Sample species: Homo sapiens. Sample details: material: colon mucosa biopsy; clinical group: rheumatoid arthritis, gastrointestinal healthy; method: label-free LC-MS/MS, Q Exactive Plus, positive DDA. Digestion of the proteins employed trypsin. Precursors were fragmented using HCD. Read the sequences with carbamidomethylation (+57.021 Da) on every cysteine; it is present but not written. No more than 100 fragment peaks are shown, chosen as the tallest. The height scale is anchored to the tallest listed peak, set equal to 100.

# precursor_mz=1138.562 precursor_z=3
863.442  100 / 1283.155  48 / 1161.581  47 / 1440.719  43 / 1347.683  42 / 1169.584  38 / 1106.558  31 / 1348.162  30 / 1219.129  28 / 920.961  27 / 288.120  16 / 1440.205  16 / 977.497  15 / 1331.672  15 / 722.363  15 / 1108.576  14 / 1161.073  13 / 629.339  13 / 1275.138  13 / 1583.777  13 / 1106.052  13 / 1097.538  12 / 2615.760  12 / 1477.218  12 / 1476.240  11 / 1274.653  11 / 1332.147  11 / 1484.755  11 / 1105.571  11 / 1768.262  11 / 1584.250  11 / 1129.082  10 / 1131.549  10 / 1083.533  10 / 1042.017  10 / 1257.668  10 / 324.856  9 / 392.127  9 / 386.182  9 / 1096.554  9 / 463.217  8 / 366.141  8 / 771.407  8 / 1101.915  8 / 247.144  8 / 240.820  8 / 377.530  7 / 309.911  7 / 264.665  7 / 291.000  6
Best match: FVSEAWQ(deam)QVQQQLDGGPAGEGGPRPVQYVER (confidence 50%) or FVSEAWQQVQQQLDGGPAGEGGPRPVQYVER via the M+1 peak (confidence 35%)
Protein match: MAPK regulated corepressor interacting protein 2 (MCRIP2, Q9BUT9)
Residues: 100-130
Observed mass: 3412.664 Da
Ion assignments, taking the likeliest candidate:
m/z 1257.668: y11
m/z 629.339: y11^2
m/z 722.363: y13^2
m/z 863.442: y17^2
m/z 920.961: y18^2
m/z 977.497: y19^2
m/z 1105.571: y21^2
m/z 1169.584: y22^2
m/z 1219.129: y23^2
m/z 1283.155: y24^2
m/z 1347.683: y25^2
m/z 1440.719: y26^2
m/z 1476.240: y27^2
m/z 1584.250: y29^2
m/z 247.144: b2
m/z 463.217: b4
m/z 1096.554: y21-H2O^2
m/z 1161.073: y22-NH3^2
m/z 1274.653: y24-NH3^2
m/z 288.120: SEA internal